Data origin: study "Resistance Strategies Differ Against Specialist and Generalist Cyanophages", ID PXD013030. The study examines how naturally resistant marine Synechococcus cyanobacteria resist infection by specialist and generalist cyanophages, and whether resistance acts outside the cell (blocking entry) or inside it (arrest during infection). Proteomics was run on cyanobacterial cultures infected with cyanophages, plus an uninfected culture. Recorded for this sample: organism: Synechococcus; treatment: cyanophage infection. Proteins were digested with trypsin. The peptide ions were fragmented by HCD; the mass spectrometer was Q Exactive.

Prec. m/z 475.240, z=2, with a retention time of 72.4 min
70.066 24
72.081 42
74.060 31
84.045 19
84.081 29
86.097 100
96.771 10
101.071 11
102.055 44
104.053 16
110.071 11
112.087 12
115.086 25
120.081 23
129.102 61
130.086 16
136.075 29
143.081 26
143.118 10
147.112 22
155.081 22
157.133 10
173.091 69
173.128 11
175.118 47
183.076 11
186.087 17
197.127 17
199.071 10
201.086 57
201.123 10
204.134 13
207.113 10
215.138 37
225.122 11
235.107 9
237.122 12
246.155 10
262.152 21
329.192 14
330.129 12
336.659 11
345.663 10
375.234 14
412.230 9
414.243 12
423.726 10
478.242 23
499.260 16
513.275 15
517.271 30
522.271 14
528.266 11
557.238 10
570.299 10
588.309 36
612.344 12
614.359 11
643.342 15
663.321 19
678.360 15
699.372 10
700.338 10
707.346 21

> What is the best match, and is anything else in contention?
ELGQM[+15.9949]ISR (strong); alternatively AAESLGVM[+15.9949]R (very weak)
Different peptides fit this precursor.

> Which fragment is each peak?
imm. E-H2O 84.045; imm. L/I 86.097; imm. Q 101.071; a1+ 102.055; imm. M 104.053; imm. R-NH3 112.087; y1+ 175.118; a2+ 215.138; b2-H2O+ 225.122; y2+ 262.152; y6-NH3++ 345.663; y3+ 375.234; y4+ 522.271; b5-H2O+ 557.238; y6+ 707.346

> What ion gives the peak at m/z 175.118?
You are looking at y1+ at m/z 175.118, which corresponds to the last residue (R), charge 1+.

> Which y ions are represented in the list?
y1, y2, y3, y4 and y6.